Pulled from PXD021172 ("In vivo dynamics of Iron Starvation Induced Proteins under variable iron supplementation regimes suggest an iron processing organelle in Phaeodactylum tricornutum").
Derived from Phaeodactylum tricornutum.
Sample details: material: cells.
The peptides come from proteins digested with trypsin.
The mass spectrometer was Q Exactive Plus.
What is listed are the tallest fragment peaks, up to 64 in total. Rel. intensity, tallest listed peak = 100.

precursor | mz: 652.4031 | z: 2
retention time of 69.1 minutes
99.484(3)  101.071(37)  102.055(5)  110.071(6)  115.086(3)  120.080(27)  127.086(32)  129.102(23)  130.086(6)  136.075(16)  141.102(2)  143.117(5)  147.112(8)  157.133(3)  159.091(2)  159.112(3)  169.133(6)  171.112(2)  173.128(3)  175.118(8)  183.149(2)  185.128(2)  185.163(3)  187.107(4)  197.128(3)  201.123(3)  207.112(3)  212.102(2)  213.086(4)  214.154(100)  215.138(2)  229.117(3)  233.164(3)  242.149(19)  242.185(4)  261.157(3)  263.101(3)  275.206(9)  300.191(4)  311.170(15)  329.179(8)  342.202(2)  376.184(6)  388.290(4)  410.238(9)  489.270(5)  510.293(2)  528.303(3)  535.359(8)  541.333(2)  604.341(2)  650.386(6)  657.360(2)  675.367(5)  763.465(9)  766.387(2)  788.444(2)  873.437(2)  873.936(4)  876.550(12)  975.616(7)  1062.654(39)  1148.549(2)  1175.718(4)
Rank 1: (cam)-ALSVLLDFLKK
Conf.: medium
Observed mass: 1302.792 Da
Identified fragments:
| m/z | ion |
|---|---|
| 147.112 | y(1) +K |
| 275.206 | y(2) +K |
| 388.290 | y(3) +L |
| 535.359 | y(4) +F |
| 650.386 | y(5) +D |
| 763.465 | y(6) +L |
| 876.550 | y(7) +L |
| 975.616 | y(8) +V |
| 1062.654 | y(9) +S |
| 1175.718 | y(10) +L |
| 242.149 | b(2) +(cam)-AL |
| 329.179 | b(3) +S |
| 541.333 | b(5) +VL |
| 129.102 | y(1)-H2O |
| 130.086 | y(1)-NH3 |
| 311.170 | b(3)-H2O |
| 410.238 | b(4)-H2O |
| 101.071 | a(1) |
| 214.154 | a(2) |
| 159.112 | internal SV-CO |
| 173.128 | internal LS-CO |
| 187.107 | internal SV |
| 201.123 | internal LS |
| 229.117 | internal LD |
| 233.164 | internal FL-CO |
| 242.185 | internal LK |
| 261.157 | internal FL |
| 263.101 | internal DF |
| 300.191 | internal LSV |
| 342.202 | internal LLD |
| 376.184 | internal LDF |
| 489.270 | internal LLDF |
| 120.080 | imm. F |